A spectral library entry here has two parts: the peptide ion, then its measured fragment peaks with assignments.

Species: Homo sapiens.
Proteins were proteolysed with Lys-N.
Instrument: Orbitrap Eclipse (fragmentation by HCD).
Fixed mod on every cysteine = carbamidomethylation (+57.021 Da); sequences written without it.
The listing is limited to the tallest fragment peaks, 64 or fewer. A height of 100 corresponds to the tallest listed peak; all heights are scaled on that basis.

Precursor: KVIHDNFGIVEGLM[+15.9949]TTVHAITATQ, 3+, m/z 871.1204
120.080 27 immonium F
129.102 25
130.049 50 y1-17
136.075 13
147.076 100 y1
170.044 8
173.092 8 TA internal
209.102 8 HA internal
229.029 15
230.113 14 y2-18
231.097 10 y2-17
248.123 91 y2
301.150 9 y3-18
319.159 9 y3
402.197 7 y4-18
420.207 9 y4
456.236 21 b8^2
478.311 11 b4
498.783 15
512.780 34 b9^2
562.313 13 b10^2
593.341 13 b5
626.831 12 b11^2
655.347 17 b12^2
707.384 8 b6
712.387 8
741.381 13 y7
785.404 7 b14^2
827.424 9 b15-17^2
854.451 24 b7
856.446 11
859.449 8
911.468 30 b8
914.467 11
972.518 11
985.486 12
990.510 8
996.553 13 a9
1004.516 21 b18^2
1008.034 15
1024.553 57 b9
1040.039 33 b19^2
1042.543 15 y10
1055.519 11
1065.075 10
1082.566 8
1096.586 19 b20^2
1097.558 15
1106.595 12 b10-17
1123.619 27 b10
1125.093 7
1125.609 10
1138.094 18 b21-18^2
1147.100 10 b21^2
1155.578 16
1168.611 8
1169.610 9
1174.120 10
1182.612 7 b22^2
1189.583 7 y11
1224.647 12
1252.674 17 b11
1309.690 11 b12
1422.803 12
Certainty: 99%

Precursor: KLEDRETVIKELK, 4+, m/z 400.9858
129.102 100 y1-18
130.086 21 y1-17
132.102 8
147.112 30 y1
173.129 26
183.114 7
197.165 8
215.138 12
229.041 14
244.164 10
258.145 12 KE internal
260.196 18 y2
323.908 17
341.920 9
354.199 6 b3-17
371.229 29 b3
384.150 7
389.237 8 y3
396.729 44 precursor-17^4
396.978 36 precursor-17^4 isotope
428.214 28 b7-17^2
436.726 13 b7^2
462.215 32
472.269 14
477.750 10 b8-17^2
485.932 7
486.263 19 RETV internal
491.614 24 y12^3
491.954 14
514.294 7
517.328 30 y4
534.285 9 b9-17^2
575.304 8
599.341 8
607.333 10
616.351 14
627.389 9
630.419 15 y5
671.864 8 y11-17^2
680.377 20 y11^2
730.335 9
744.341 10
799.386 10
815.417 8
843.422 21
855.417 15 b7-17
954.487 8 b8-17
956.493 10
971.518 14 b8
1198.110 9
Certainty: 99%

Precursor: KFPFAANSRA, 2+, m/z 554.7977
120.080 10 immonium F
129.102 74
130.065 5
148.060 10
154.087 2
159.092 3
183.149 5
188.825 2
191.069 2
200.175 3
216.386 2
217.134 16 FP-28 internal
228.136 3
229.029 9
231.149 7
245.128 7 FP internal
258.161 3 b2-18
259.144 3 b2-17
276.171 6 b2
299.205 5
327.200 11
356.269 3
398.274 3
417.216 30 y8^2
427.304 3
437.287 2
455.294 8
490.752 3 y9^2
494.758 5
518.268 7 y5
526.371 24
536.355 2
589.303 30 y6
714.322 4
736.377 24 y7
762.392 8
816.374 3
833.424 100 y8
843.379 3
849.372 4
980.491 17 y9
Certainty: 99%